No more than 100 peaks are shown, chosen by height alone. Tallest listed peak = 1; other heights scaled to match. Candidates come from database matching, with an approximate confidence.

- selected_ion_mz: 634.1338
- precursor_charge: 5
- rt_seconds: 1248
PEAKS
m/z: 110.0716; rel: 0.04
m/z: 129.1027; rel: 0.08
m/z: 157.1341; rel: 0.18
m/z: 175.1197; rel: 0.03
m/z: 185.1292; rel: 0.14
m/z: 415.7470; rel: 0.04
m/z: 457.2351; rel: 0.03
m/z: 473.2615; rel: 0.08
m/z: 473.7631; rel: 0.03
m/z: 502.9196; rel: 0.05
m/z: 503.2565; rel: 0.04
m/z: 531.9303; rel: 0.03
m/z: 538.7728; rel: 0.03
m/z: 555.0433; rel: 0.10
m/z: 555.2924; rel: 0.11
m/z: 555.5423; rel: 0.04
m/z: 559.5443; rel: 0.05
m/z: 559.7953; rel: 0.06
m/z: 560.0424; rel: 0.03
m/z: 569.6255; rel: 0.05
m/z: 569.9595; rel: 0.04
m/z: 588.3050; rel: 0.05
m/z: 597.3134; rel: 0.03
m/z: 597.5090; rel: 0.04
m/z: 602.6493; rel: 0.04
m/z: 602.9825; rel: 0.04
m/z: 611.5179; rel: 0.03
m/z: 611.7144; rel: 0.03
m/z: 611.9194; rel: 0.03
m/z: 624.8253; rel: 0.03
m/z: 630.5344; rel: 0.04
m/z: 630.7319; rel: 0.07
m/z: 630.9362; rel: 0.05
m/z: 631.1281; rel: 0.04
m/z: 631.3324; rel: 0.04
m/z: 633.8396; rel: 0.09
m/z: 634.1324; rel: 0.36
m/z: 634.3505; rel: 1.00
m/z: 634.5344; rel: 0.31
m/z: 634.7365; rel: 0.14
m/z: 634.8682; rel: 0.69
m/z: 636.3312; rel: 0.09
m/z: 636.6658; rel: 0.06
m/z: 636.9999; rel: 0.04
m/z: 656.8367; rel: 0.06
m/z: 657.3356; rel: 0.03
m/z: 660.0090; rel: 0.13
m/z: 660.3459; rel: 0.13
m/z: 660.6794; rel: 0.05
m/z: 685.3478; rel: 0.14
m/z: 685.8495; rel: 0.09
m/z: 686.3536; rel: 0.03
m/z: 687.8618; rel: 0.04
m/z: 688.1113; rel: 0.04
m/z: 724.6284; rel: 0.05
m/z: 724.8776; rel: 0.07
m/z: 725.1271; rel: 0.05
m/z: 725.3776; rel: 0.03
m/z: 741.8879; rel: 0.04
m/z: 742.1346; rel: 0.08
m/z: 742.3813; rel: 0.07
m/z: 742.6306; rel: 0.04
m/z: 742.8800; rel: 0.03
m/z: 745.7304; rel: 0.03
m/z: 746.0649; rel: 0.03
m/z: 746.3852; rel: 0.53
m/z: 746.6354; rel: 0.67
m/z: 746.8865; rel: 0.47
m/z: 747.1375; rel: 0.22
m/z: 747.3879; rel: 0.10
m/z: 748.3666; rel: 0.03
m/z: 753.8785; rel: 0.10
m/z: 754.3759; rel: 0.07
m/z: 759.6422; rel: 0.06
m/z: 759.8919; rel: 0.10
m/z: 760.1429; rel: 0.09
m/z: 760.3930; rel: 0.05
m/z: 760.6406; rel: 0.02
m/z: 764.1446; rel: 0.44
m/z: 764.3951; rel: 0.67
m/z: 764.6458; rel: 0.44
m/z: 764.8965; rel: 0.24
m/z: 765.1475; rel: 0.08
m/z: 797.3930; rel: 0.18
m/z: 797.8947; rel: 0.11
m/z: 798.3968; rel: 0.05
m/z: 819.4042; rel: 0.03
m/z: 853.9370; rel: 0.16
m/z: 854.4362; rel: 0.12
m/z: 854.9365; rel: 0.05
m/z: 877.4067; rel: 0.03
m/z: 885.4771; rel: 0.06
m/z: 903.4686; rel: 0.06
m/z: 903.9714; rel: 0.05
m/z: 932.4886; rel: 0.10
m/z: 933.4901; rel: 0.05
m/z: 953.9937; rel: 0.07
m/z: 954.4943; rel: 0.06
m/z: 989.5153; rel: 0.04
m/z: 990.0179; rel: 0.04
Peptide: IASFLREDEKATVLSHGHTEDRDAVLTR
Posterior probability: 99%
Chemical formula: C135H220N42O46
Error: +5.0 ppm
Residues whose order the peaks leave open: S3-D8, E9-K10, T19-E20, R22-T27
Annotated peaks:
y1+ +R 175.1197
y7++ 415.7470
y8++ +D 473.2615
y10++ +TE 588.3050
y11++ +H 656.8367
y12++ +G 685.3478
y12+++ 457.2351
y13++ +H 753.8785
y13+++ 502.9196
y14++ +S 797.3930
y14+++ 531.9303
y15++ +L 853.9370
y15+++ 569.6255
y16++ +V 903.4686
y16+++ 602.6493
y17++ +T 953.9937
y17+++ 636.3312
y18++ +A 989.5153
y18+++ 660.0090
y20+++ +EK 745.7304
y26^5 597.3134
y27^5 +A 611.5179
b2+ +IA 185.1292
b8+ 932.4886
a2+ 157.1341
p-H2O^5 630.5344
p-NH3^5 630.7319
p^5 634.1324
H immonium 110.0716
y8++ M+1 473.7631
y13+++ M+1 503.2565
y15+++ M+1 569.9595
y26^5 M+1 597.5090
y16+++ M+1 602.9825
y27^5 M+1 611.7144
y27^5 M+2 611.9194
p-NH3^5 M+1 630.9362
y17+++ M+1 636.6658
y17+++ M+2 636.9999
y11++ M+1 657.3356
y18+++ M+1 660.3459
y18+++ M+2 660.6794
y12++ M+1 685.8495
y12++ M+2 686.3536
y20+++ M+1 746.0649
y13++ M+1 754.3759
y14++ M+1 797.8947
y14++ M+2 798.3968
y15++ M+1 854.4362
y15++ M+2 854.9365
y16++ M+1 903.9714
b8+ M+1 933.4901
y17++ M+1 954.4943
y18++ M+1 990.0179

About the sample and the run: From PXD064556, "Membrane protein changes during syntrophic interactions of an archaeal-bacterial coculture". Organisms in this study: Nitratidesulfovibrio vulgaris str. Hildenborough and Methanococcus maripaludis S2. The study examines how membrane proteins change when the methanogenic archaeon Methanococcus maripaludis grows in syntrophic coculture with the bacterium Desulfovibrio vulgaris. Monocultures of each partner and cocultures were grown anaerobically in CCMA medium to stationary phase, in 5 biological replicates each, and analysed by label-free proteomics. Experimental condition: material: whole cells; medium: CCMA medium, anaerobic, 37 °C; time: stationary phase. The enzyme used for digestion was trypsin. Measured on Orbitrap Exploris 480 (HCD).